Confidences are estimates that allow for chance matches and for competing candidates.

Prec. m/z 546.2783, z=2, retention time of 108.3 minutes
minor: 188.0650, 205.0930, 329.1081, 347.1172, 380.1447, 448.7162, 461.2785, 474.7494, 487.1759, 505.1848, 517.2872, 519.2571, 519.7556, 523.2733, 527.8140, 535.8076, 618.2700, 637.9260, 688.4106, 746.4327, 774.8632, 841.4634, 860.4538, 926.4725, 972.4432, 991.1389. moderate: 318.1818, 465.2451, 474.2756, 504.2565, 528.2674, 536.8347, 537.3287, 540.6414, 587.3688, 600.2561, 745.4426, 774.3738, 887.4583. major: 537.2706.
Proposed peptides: {"GSSDGTIRLW": "probable"}
Calculated mass: 1090.5407 Da
Backbone bonds with an ion: 7 of 9
Fragment matches: {"y(2)": 318.1818, "b(4)-H2O": 329.1081, "b(4)": 347.1172, "y(8)-H2O^2": 465.2451, "y(3)": 474.2756, "b(6)-H2O": 487.1759, "b(6)": 505.1848, "precursor-H2O^2": 537.2706, "y(4)": 587.3688, "b(7)-H2O": 600.2561, "b(7)": 618.2700, "y(5)": 688.4106, "y(6)": 745.4426, "b(8)": 774.3738, "y(7)": 860.4538, "b(9)": 887.4583}

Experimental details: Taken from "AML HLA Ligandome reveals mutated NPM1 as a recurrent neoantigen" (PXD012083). This sample is of Homo sapiens origin. Sample conditions: material: peripheral blood mononuclear cells; clinical group: acute myeloid leukemia; extract: HLA-bound peptides (immunoprecipitation). Take into account that no protease digestion was applied to these peptides. Fragmentation used: CID.